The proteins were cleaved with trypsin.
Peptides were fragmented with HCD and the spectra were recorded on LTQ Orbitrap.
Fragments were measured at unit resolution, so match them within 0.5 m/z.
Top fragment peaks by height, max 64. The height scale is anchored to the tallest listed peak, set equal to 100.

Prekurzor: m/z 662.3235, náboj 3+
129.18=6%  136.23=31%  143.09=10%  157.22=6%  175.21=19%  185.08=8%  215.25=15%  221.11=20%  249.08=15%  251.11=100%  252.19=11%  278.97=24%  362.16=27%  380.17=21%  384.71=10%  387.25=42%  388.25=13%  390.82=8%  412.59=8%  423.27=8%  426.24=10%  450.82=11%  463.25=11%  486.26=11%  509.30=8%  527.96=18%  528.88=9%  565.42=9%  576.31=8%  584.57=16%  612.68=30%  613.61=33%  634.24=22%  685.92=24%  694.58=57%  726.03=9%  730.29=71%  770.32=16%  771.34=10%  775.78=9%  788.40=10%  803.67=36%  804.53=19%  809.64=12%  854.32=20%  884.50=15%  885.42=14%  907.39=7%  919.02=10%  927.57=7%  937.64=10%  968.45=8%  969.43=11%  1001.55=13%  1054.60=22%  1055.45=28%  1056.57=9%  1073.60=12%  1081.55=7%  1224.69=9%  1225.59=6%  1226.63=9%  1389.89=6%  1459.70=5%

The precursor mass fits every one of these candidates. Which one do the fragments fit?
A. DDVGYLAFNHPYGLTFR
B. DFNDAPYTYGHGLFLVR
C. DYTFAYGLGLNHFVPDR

Choice C, DYTFAYGLGLNHFVPDR. Ion types: b and y; matched: 3 for A, 4 for B and 16 for C.

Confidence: 99%
Fragment ions: a2 (251.11), y13^2+ (730.29), y12^2+ (694.58), y3 (387.25), y14^2+ (803.67), imm. Y (136.23), y11^2+ (612.68), b3-H2O (362.16), y9 (1054.60), b3 (380.17), y15^2+ (854.32), y1 (175.21), y9^2+ (527.96), y6 (770.32), y10^2+ (584.57), y7 (884.50), y3 M+1 (388.25), y4 (486.26), y6 M+1 (771.34), y11 (1224.69), b4-H2O (509.30), y11 M+1 (1225.59), y1-H2O (157.22)